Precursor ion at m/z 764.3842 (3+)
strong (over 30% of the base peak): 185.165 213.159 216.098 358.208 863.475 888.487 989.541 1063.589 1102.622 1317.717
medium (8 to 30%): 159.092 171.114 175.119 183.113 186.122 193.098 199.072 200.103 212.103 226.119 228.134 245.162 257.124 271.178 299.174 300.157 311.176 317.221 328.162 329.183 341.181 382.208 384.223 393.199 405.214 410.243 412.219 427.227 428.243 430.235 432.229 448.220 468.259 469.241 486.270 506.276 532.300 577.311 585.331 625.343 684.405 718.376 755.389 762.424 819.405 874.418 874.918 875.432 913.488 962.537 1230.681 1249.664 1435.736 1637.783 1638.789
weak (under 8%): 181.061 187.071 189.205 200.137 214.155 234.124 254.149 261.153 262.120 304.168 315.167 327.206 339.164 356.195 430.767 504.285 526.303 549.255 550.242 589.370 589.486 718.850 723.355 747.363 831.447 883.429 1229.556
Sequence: VGAQAVQSDGEWTVTK(cam)AIMSR (probable)
Modifications: carbamidomethylation on K16; Calculated monoisotopic mass: 2290.1376 Da; Intensity explained: 36%; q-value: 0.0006; Source protein: 2-methylaconitate cis-trans isomerase PrpF (Rmet_1584, Q1LN09); Order taken from the database: V1-A3, S8-D9, G10-E11, M19-S20
What each peak is:
- 159.092: immonium W
- 175.119: y1
- 200.137: a3
- 228.134: b3
- 257.124: int(GAQ)
- 315.167: int(VQS)
- 328.162: int(GAQA)
- 339.164: b4-NH3
- 356.195: b4
- 358.208: int(TK(cam)A)
- 393.199: y3
- 427.227: b5
- 506.276: y4
- 526.303: b6
- 532.300: y9++
- 577.311: y5
- 625.343: y10++
- 718.376: y12++
- 762.424: y6
- 819.405: y14++
- 863.475: y7
- 874.418: y15-H2O++
- 874.918: y15-NH3++
- 883.429: y15++
- 962.537: y8
- 1063.589: y9
- 1249.664: y10
- 1435.736: y12
- 1637.783: y14
- 1638.789: y14 isotope

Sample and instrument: The sample was prepared from Cupriavidus metallidurans CH34. Sample conditions: medium: Tris-buffered mineral salt medium with sodium gluconate. The peptides come from proteins digested with trypsin. Acquisition: HCD on Orbitrap Exploris 480.